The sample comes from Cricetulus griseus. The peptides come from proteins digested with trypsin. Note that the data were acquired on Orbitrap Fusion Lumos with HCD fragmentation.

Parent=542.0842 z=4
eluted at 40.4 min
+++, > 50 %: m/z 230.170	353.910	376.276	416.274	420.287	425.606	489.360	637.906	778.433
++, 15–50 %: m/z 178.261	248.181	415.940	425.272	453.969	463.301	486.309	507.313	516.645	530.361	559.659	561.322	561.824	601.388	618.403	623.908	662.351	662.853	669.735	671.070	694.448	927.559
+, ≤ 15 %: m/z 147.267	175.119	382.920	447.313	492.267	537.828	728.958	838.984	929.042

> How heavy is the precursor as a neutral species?
2164.308 Da, found by subtracting 1.00728 from the m/z and multiplying the difference by 4.

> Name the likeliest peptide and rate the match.
1. [TMT6plex]-K[TMT6plex]K[TMT6plex]DSQIC[Carbamidomethyl]ELK[TMT6plex] 99%

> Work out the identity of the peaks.
230.170 -> cleaved tag | 353.910 -> b_3+++ | 376.276 -> y_1 | 382.920 -> b_4+++ | 425.606 -> b_5+++ | 463.301 -> b_6+++ | 489.360 -> y_2 | 516.645 -> b_7+++ | 530.361 -> b_3++ | 537.828 -> precursor-NH3++++ | 559.659 -> b_8+++ | 618.403 -> y_3 | 637.906 -> b_5++ | 694.448 -> b_6++ | 778.433 -> y_4 | 838.984 -> b_8++

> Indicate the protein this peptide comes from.
Mesencephalic astrocyte-derived neurotrophic factor (I79_006608, G3H8A8), residues 146 to 155 (not unique: other genes encoding it, 1).

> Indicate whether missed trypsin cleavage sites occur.
The sequence shows 2: after K1 and K2.

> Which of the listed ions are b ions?
b3, b4, b5, b6, b7 and b8.